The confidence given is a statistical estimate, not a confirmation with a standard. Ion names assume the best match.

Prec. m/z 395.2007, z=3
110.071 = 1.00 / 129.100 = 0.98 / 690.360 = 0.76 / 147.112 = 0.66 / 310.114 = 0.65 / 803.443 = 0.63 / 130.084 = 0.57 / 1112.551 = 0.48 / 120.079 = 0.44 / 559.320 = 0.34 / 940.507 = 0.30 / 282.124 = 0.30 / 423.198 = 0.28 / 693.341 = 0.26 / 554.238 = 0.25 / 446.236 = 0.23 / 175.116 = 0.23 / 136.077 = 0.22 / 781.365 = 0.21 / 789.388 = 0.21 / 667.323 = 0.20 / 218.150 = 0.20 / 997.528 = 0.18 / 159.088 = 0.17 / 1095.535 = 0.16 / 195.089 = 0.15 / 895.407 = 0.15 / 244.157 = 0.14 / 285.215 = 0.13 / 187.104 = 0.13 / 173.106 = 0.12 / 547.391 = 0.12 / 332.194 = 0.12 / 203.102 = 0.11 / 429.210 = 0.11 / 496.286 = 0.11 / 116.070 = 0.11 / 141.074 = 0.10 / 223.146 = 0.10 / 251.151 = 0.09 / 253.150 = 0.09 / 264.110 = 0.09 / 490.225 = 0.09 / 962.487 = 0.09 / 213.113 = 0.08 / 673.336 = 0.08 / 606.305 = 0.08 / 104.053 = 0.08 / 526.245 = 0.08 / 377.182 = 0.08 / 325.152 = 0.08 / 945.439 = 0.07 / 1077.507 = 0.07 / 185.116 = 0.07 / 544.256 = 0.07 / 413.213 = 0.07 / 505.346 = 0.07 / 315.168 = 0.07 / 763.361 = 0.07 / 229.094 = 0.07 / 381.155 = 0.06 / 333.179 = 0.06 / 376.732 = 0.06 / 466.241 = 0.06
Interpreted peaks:
104.053,Imm-M
110.071,Imm-H
130.084,y1-17
147.112,y1
195.089,internal-GH
218.150,y2
229.094,internal-NN
251.151,internal-HL
310.114,internal-N[Deamidated]GH
315.168,y3-17
332.194,y3
333.179,y9(3+)
381.155,b4
413.213,internal-LNNA
423.198,internal-N[Deamidated]GHL
429.210,y4-17
446.236,y4
559.320,y5
673.336,y6-17
690.360,y6
803.443,y7
940.507,y8
997.528,y9
1095.535,y10-17
1112.551,y10
Match: AN[Deamidated]GHLMLNNAK (0.95)
Mods: deamidation on N2
Elemental formula: C49H82N16O16S
Calculated mass: 1182.5815 Da
Intensity explained: 55%
Cleavages seen: 10 of 10
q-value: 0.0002
Neutral mass: 1182.580 Da
Order not fixed by the main ion series: none

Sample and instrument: Peptides were produced with trypsin as the protease.